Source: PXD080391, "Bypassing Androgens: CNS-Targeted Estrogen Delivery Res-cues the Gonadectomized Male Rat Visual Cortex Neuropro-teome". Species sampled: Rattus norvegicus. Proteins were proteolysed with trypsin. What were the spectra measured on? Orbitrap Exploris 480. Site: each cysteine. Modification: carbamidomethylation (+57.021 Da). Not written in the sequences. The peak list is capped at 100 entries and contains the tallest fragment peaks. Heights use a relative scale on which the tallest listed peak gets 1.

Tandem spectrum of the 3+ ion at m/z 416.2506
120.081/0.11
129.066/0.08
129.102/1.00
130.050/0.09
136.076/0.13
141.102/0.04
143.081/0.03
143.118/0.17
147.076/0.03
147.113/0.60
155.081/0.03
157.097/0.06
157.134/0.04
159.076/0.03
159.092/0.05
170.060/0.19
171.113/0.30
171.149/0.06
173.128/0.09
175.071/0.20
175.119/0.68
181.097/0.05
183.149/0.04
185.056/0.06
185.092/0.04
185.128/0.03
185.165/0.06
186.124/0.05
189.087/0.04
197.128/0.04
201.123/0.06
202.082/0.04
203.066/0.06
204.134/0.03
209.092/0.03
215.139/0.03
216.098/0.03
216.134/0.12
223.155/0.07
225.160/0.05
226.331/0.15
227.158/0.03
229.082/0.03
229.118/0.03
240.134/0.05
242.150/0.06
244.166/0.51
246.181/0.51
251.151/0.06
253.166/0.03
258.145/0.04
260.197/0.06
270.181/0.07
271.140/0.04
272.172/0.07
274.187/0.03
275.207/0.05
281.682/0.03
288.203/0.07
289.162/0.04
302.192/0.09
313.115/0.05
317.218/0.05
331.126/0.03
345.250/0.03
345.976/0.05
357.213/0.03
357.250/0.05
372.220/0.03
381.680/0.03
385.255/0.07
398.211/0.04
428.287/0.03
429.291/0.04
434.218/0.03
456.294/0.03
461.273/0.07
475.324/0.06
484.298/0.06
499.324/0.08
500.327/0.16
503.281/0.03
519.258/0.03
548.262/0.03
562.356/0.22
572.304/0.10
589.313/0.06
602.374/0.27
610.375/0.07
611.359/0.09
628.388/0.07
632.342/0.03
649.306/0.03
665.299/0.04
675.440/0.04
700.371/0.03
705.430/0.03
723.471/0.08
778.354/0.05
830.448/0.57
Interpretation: KLDSQISLSKK (confidence 90%)
Elemental formula: C54H99N15O18; Error: +0.6 ppm; Bond coverage: 7 of 10; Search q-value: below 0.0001; Source protein: LysM and putative peptidoglycan-binding domain-containing protein 1 (Lysmd1, Q5HZA4); Protein positions: 160-170; Taxon: Rattus norvegicus; Observed mass: 1245.730 Da; Stretches of unproven order: K1-L2, S4-Q5, L8-S9
Explained peaks: 147.113 = y1; 275.207 = y2; 475.324 = y4; 562.356 = y5; 281.682 = y5++; 675.440 = y6; 503.281 = y9++; 357.213 = b3; 572.304 = b5; 129.102 = y1-H2O; 225.160 = b2-NH3
Another precursor seems to contribute: DSQAALPK [z=2] - 203.066 = b2; 244.166 = y2; 331.126 = b3; 357.250 = y3; 428.287 = y4; 499.324 = y5